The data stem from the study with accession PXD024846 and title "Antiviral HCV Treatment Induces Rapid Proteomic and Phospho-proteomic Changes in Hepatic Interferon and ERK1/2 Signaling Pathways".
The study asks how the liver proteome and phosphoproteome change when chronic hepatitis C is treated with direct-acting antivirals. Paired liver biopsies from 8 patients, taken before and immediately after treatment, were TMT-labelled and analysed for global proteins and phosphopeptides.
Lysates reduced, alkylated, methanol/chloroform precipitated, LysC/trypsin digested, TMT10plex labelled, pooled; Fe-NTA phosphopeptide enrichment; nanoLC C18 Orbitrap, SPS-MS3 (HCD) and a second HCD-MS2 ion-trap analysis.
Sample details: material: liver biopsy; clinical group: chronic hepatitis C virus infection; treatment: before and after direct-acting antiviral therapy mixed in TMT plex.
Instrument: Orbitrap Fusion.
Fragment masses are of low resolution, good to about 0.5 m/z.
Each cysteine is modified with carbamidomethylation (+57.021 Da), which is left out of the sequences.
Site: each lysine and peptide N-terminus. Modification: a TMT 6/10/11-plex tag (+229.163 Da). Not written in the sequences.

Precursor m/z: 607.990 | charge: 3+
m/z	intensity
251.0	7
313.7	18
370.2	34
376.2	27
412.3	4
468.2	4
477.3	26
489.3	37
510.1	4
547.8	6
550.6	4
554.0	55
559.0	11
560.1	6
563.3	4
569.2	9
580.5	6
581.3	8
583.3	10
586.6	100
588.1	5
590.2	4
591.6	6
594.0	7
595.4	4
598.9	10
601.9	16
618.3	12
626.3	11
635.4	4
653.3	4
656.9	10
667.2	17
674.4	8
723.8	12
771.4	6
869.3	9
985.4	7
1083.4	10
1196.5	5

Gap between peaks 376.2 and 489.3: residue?
Difference 113.1, in line with leucine or isoleucine (L/I) (residue mass 113.1).

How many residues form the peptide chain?
Residues: 11.

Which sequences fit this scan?
IS[+79.9663]M[+15.9949]PDVDLHLK 99%

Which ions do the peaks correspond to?
ion	m/z
y2	489.3
y4²⁺	370.2
y1	376.2
y6²⁺	477.3
y3²⁺	313.7
b9²⁺	667.2
prec-H2O³⁺	601.9
b9-H3PO4²⁺	618.3
b10²⁺	723.8
y3	626.3
y9²⁺	656.9
b8²⁺	598.9
b7	1083.4
y8²⁺	583.3
b5	869.3
b7-H3PO4	985.4
b5-H3PO4	771.4
b8	1196.5
y6-H2O²⁺	468.2
b2-H3PO4	412.3
b2	510.1

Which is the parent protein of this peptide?
Neuroblast differentiation-associated protein AHNAK (AHNAK, Q09666), residues 818 to 828.

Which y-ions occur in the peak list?
y1, y2, y3, y4, y6, y8 and y9.